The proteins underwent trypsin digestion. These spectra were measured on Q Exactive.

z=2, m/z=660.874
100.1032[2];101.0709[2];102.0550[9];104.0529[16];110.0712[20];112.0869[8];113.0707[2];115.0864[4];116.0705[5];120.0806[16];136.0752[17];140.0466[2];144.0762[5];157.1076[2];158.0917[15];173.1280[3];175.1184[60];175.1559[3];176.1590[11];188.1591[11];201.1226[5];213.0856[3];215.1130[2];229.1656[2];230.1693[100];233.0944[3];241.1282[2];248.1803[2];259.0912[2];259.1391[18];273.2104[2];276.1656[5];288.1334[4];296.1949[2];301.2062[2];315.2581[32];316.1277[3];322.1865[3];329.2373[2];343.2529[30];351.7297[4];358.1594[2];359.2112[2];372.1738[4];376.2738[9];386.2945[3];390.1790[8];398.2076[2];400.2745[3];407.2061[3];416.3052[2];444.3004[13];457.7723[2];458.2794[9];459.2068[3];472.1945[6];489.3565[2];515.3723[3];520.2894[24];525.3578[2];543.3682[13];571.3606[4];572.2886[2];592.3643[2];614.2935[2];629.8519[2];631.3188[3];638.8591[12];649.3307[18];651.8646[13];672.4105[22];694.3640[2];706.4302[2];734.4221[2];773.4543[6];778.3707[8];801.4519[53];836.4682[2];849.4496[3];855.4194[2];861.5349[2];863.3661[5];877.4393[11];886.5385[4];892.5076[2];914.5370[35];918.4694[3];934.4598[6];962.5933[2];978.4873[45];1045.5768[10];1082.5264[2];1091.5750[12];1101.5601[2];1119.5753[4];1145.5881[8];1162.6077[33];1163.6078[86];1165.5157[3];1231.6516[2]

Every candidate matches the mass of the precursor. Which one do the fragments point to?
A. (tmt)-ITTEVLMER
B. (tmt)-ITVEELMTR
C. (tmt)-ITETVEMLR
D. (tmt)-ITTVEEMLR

(tmt)-ITVEELMTR (B).

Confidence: 99%
Ions assigned: 102.0550 (imm E) | 104.0529 (imm M) | 112.0869 (imm R-NH3) | 157.1076 (y1-H2O) | 158.0917 (y1-NH3) | 173.1280 (TV-CO internal) | 175.1184 (y1) | 201.1226 (TV internal) | 230.1693 (whole tag) | 233.0944 (MT internal) | 259.0912 (EE internal) | 259.1391 (y2-NH3) | 276.1656 (y2) | 315.2581 (a1) | 343.2529 (b1) | 358.1594 (VEE internal) | 372.1738 (EEL internal) | 390.1790 (y3-NH3) | 407.2061 (y3) | 416.3052 (a2) | 444.3004 (b2) | 459.2068 (TVEE internal) | 515.3723 (a3) | 520.2894 (y4) | 525.3578 (b3-H2O) | 543.3682 (b3) | 631.3188 (y5-H2O) | 649.3307 (y5) | 651.8646 (prec-H2O 2+) | 672.4105 (b4) | 773.4543 (a5) | 778.3707 (y6) | 801.4519 (b5) | 877.4393 (y7) | 886.5385 (a6) | 914.5370 (b6) | 978.4873 (y8) | 1045.5768 (b7)